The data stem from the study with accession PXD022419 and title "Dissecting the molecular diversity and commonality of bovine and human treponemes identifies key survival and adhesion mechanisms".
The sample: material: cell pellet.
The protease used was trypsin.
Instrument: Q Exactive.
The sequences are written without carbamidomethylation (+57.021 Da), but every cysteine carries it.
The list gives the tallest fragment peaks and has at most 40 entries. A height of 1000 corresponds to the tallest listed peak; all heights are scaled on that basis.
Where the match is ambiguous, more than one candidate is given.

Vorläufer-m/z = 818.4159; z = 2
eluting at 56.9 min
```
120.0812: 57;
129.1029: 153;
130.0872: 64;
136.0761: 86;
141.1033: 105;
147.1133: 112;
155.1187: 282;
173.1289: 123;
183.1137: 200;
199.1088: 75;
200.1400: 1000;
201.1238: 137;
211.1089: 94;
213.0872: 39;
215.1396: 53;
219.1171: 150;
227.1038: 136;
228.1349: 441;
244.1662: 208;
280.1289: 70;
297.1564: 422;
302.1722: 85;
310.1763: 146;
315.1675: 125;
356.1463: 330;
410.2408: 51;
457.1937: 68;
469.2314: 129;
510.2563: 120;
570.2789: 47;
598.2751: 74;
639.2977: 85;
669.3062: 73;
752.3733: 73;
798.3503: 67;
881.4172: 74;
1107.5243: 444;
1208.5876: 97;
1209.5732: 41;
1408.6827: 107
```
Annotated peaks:
147.1133 → y1
310.1763 → y2
510.2563 → y4
639.2977 → y5
752.3733 → y6
881.4172 → y7
1107.5243 → y9
1408.6827 → y12
228.1349 → b2
315.1675 → b3
129.1029 → y1-H2O
130.0872 → y1-NH3
211.1089 → b2-NH3
297.1564 → b3-H2O
410.2408 → b4-H2O
200.1400 → a2
173.1289 → internal IS-CO
183.1137 → internal IS-H2O
199.1088 → internal TP
201.1238 → internal IS
215.1396 → internal IT
227.1038 → internal PE
302.1722 → internal SIT
356.1463 → internal PEE
457.1937 → internal TPEE
469.2314 → internal PEEI
598.2751 → internal PEEIE
669.3062 → internal PEEIEA
136.0761 → imm(Y)
Leading candidate: NISITPEEIEAEYK (prob. 0.99)
Calculated monoisotopic mass: 1634.8039 Da
Backbone bonds with an ion: 9 of 13
Observed mass: 1634.817 Da